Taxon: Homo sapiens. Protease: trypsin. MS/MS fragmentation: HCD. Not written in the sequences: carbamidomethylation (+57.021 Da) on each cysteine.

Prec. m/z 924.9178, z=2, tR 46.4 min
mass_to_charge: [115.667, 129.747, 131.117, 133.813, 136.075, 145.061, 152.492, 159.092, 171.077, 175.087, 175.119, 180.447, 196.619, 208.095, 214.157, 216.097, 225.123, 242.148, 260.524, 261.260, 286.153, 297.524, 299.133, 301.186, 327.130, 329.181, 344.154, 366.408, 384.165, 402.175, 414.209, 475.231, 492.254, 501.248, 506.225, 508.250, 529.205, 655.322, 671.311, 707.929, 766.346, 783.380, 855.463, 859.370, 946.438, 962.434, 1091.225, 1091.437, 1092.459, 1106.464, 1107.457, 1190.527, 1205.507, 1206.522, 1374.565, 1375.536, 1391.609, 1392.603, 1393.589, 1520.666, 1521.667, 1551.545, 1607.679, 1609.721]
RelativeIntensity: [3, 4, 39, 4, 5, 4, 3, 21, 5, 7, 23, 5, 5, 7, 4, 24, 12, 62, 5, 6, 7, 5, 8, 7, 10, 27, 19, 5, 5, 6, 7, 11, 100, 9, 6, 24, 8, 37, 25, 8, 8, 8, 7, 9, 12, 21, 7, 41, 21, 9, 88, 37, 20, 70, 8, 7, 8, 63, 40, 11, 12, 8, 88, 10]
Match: IQSGAWVCYQ[Deamidated]YPGYR (99%)
Modifications: deamidation on Q10
Elemental formula: C85H117N21O24S
Precursor error: -4.9 ppm
Explained intensity: 60%
Protein: Beta-crystallin A3 (CRYBA1, P05813)
Residues: 163-177
Taxon: Homo sapiens
Neutral mass: 1847.821 Da
Peak assignments:
ion	m/z
Imm-Y	136.075
int SG	145.061
Imm-W	159.092
y(1)	175.119
a(2)	214.157
int QS	216.097
b(2)-NH3	225.123
b(2)	242.148
int WV	286.153
a(3)	301.186
b(3)	329.181
int QSGA	344.154
int SGAW	402.175
y(4)-NH3	475.231
y(4)	492.254
y(5)	655.322
y(14)-H2O²⁺	859.370
y(8)	1107.457
y(9)	1206.522
y(10)	1392.603
y(12)	1520.666
y(12) isotope	1521.667
y(13)	1607.679